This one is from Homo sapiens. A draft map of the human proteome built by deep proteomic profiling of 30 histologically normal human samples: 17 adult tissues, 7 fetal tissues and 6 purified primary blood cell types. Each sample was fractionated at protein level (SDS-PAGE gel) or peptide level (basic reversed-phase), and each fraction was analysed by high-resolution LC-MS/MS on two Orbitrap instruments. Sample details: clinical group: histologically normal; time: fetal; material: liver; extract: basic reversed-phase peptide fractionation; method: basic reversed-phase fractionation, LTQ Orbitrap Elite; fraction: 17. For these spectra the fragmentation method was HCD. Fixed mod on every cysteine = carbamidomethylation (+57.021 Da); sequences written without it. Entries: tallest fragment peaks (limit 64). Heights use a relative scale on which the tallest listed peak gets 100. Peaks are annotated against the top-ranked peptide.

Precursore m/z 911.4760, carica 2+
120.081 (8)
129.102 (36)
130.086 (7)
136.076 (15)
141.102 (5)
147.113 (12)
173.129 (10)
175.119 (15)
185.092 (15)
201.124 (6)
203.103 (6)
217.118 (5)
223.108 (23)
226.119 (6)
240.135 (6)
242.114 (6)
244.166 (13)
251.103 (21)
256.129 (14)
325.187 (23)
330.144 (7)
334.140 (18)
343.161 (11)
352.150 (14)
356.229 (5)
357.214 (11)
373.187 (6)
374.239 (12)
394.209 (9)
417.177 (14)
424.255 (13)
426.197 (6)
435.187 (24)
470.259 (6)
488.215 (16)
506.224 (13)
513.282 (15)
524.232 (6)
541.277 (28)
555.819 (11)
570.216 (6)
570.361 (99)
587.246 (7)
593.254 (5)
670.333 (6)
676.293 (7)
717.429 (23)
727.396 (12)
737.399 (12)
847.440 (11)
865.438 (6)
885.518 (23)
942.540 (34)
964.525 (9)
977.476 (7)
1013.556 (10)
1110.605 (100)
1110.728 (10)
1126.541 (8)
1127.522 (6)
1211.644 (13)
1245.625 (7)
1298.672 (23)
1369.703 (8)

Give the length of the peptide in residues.
18 amino acid residues.

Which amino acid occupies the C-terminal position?
The residue is lysine (K).

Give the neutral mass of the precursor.
Take the m/z, subtract 1.00728, multiply what remains by 2, and you get 1820.937 Da.

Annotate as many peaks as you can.
147.113 = y1 +K; 374.239 = y3 +QV; 570.361 = y5 +PV; 717.429 = y6 +F; 885.518 = y8 +PA; 942.540 = y9 +G; 555.819 = y11(2+) +PA; 251.103 = b2 +SY; 352.150 = b3 +T; 524.232 = b5 +TA; 129.102 = y1-H2O; 130.086 = y1-NH3; 356.229 = y3-H2O; 357.214 = y3-NH3; 334.140 = b3-H2O; 435.187 = b4-H2O; 506.224 = b5-H2O; 593.254 = b6-H2O; 223.108 = a2; 185.092 = int. TT-H2O; 203.103 = int. TT; 226.119 = int. PAG; 325.187 = int. PVQ; 373.187 = int. GPAF; 394.209 = int. PAGPA; 424.255 = int. PVQV; 541.277 = int. PAGPAF; 120.081 = F immonium; 136.076 = Y immonium

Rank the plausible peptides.
SYTTASTPAGPAFPVQVK
Posterior probability: 0.99

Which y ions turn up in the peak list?
y1, y3, y5, y6, y8, y9 and y11.

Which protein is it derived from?
Thyroid receptor-interacting protein 6 (TRIP6, Q15654), residues 156 to 173.

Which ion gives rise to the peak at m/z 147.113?
Ion y1 is the peak at m/z 147.113: the last residue (K), charge 1+.

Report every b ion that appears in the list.
b2, b3 and b5.